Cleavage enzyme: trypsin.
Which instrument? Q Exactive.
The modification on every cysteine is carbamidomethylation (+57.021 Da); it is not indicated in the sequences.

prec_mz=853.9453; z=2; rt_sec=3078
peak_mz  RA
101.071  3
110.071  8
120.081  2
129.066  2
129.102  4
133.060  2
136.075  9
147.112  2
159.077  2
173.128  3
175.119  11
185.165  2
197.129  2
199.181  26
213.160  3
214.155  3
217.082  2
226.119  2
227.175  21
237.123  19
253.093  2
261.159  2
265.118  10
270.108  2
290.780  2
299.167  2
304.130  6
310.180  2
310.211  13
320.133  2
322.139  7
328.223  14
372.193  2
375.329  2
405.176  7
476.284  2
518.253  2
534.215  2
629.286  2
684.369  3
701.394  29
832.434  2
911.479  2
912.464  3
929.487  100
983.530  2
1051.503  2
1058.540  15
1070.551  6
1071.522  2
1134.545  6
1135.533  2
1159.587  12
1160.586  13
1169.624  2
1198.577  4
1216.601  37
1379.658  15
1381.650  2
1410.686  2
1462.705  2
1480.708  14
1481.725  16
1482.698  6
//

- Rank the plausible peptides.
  {"LITYGTEPMPQSTLR": "99%"}

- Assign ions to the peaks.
  immonium Q at 101.071, immonium Y at 136.075, GT internal at 159.077, y1 at 175.119, a2 at 199.181, PQ internal at 226.119, b2 at 227.175, TY-CO internal at 237.123, TY internal at 265.118, TYG-H2O internal at 304.130, b3-H2O at 310.211, TYG internal at 322.139, b3 at 328.223, y4 at 476.284, y6-NH3 at 684.369, y6 at 701.394, y7 at 832.434, y8-H2O at 911.479, y8-NH3 at 912.464, y8 at 929.487, y9 at 1058.540, y10 at 1159.587, y10 M+1 at 1160.586, y11 at 1216.601, y12 at 1379.658, y13-H2O at 1462.705, y13 at 1480.708

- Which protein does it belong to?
  Acyl CoA synthetase (AMP forming)/AMP acid ligase II (difD, Q1RS47), residues 249 to 263 (shared; other genes: 1).

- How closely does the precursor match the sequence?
  The computed m/z is 853.9427; the error is therefore +3.0 ppm.

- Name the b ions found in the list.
  b2 and b3.